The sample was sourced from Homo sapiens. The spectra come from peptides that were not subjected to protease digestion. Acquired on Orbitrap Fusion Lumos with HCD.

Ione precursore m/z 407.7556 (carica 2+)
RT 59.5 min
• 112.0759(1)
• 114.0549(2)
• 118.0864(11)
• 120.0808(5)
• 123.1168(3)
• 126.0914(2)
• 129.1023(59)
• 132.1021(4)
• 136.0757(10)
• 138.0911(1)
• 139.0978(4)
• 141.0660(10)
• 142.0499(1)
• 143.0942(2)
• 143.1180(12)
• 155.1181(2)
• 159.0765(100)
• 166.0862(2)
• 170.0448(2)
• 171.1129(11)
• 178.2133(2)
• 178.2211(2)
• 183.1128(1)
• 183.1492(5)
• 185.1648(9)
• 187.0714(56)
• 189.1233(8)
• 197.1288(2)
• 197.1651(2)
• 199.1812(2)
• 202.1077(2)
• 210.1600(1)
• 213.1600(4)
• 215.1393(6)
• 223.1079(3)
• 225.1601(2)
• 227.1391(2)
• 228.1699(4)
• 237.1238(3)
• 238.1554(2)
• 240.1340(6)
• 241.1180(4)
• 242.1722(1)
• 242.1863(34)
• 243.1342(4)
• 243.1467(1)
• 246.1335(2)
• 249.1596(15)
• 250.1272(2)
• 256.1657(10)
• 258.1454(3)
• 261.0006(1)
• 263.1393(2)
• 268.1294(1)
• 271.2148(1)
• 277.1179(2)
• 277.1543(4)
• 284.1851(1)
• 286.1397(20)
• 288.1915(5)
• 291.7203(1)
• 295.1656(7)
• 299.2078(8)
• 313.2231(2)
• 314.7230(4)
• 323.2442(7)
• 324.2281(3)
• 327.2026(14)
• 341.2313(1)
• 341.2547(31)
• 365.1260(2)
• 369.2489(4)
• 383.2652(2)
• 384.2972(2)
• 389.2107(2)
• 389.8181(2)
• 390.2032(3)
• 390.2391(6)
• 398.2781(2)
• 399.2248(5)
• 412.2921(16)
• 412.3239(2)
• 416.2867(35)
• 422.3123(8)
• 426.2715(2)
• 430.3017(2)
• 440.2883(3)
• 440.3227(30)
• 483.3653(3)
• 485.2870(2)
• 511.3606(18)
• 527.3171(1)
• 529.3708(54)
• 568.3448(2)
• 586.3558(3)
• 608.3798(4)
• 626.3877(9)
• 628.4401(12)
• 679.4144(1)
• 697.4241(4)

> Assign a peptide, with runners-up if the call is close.
DAVLKVAV, 99%

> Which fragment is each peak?
118.0864	y1
189.1233	y2
288.1915	y3
416.2867	y4
529.3708	y5
628.4401	y6
314.7230	y6++
187.0714	b2
286.1397	b3
399.2248	b4
527.3171	b5
626.3877	b6
697.4241	b7
171.1129	y2-H2O
398.2781	y4-H2O
268.1294	b3-H2O
608.3798	b6-H2O
679.4144	b7-H2O
159.0765	a2
258.1454	a3
185.1648	internal VL-CO
213.1600	internal VL
228.1699	internal KV
242.1863	internal LK
299.2078	internal KVA
341.2547	internal VLK
412.2921	internal AVLK
440.3227	internal VLKV

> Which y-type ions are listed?
y1, y2, y3, y4, y5 and y6.

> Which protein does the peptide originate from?
Macrophage colony-stimulating factor 1 receptor (CSF1R, P07333), residues 608 to 615.

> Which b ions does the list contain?
b2, b3, b4, b5, b6 and b7.